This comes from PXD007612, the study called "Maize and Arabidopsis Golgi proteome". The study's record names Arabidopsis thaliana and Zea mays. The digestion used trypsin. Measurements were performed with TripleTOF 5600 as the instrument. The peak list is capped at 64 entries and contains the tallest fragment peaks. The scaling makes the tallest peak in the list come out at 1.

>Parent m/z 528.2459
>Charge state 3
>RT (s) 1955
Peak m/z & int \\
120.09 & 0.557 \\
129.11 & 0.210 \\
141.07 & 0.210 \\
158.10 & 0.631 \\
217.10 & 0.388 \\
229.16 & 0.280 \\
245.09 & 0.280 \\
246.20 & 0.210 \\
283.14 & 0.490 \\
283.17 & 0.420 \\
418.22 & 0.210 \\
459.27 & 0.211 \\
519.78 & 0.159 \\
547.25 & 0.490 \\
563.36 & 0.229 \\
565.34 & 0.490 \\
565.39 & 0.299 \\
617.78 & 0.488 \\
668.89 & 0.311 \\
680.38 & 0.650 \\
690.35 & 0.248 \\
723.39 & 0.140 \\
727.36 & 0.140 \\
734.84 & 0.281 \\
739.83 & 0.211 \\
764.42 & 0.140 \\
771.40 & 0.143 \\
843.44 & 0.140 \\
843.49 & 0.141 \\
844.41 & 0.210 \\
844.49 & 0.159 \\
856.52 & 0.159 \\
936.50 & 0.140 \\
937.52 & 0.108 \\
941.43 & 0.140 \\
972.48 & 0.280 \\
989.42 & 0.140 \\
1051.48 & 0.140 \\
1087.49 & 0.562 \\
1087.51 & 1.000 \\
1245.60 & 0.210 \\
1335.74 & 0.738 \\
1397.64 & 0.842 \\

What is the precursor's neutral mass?
Neutral mass = 3 × (m/z − 1.00728) = 1581.716 Da.

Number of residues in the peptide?
A total of 12 residues.

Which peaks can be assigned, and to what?
1087.51 y8+, 1397.64 y10+, 680.38 y5+, 565.34 y4+, 617.78 y9++, 283.17 y4++, 734.84 y11++, 229.16 y2-NH3+, 972.48 y7+, 129.11 R immonium, 843.44 y6+

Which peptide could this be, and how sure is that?
NAYFDEYDYRVK
Conf.: 0.99

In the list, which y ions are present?
y4, y5, y6, y7, y8, y9, y10 and y11.

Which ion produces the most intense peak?
Peak m/z 1087.51 -> y8+: the last 8 residues (DEYDYRVK), charge 1+.

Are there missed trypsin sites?
Cleavage did not occur after R10; the total is 1.